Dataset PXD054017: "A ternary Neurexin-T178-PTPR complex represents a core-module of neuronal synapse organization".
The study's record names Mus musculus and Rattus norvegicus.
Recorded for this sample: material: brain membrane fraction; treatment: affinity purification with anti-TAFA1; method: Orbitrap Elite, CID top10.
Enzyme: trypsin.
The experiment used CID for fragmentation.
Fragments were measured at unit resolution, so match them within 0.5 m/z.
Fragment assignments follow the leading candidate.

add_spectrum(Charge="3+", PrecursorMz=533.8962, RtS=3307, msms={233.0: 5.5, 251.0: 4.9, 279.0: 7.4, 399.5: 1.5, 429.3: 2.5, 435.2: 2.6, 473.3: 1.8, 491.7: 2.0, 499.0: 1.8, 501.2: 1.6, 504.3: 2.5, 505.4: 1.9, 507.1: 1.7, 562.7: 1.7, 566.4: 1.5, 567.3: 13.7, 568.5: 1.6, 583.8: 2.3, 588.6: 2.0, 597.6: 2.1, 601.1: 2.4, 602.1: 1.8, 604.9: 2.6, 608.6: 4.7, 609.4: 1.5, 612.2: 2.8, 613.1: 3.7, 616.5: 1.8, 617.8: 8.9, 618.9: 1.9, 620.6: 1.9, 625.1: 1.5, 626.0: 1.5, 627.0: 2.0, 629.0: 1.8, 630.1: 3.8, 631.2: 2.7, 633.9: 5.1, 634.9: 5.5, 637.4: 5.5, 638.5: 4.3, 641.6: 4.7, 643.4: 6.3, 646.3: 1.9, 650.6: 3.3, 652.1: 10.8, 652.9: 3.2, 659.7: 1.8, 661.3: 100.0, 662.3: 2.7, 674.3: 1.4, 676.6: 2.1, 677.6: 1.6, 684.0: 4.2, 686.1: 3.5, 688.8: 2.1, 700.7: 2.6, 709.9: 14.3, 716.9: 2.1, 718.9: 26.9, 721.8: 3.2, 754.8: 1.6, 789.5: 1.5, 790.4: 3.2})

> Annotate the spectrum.
661.3  y5
567.3  y9^2
617.8  y10^2 +T
718.9  y12^2 +DS
279.0  b2 +YD
709.9  y12-18^2
251.0  a2
662.3  y5 iso1

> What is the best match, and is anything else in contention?
1) YDSTGMFHWC(cam)APK [very high]

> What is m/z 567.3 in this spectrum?
m/z: 567.3 | Ion: y9^2 | Description: the last 9 residues (GMFHWCAPK), charge 2+

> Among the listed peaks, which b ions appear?
b2.

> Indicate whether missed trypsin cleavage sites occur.
Zero.

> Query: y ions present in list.
y5, y9, y10 and y12.